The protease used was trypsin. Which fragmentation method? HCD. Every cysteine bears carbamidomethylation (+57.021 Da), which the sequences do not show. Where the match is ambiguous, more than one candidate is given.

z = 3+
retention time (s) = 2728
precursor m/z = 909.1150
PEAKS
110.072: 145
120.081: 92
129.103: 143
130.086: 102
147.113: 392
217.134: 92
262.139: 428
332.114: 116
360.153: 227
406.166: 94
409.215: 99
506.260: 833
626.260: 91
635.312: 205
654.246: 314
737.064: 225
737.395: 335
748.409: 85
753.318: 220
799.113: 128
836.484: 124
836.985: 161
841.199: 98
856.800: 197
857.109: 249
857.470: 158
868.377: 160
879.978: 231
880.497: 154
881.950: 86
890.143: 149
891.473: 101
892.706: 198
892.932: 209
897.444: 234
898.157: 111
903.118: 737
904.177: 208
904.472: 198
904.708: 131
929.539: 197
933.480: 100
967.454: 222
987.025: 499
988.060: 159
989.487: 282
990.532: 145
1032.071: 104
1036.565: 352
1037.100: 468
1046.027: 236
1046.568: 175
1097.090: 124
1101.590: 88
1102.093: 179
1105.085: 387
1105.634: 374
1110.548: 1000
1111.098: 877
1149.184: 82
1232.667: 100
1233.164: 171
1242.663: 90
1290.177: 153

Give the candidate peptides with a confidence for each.
[Acetyl]-DSSGQHVDVSPTSQRLQLLEPFDK, probability 0.99

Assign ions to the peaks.
110.072	H immonium
120.081	F immonium
129.103	y1-H2O
130.086	y1-NH3
147.113	y1
262.139	y2
332.114	b3
360.153	int PFD
409.215	y3
506.260	y4
635.312	y5
654.246	b6
737.395	y12^2
753.318	b7
879.978	y15^2
903.118	precursor-H2O^3
987.025	y17^2
989.487	b18^2
1036.565	y18^2
1046.027	b19^2
1105.085	y19^2
1110.548	b20^2

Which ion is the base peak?
mz=1110.548; ion=b20^2; description=the first 20 residues (DSSGQHVDVSPTSQRLQLLE), charge 2+

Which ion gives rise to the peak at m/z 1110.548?
Assignment for m/z 1110.548: b20^2, i.e. the first 20 residues (DSSGQHVDVSPTSQRLQLLE), charge 2+.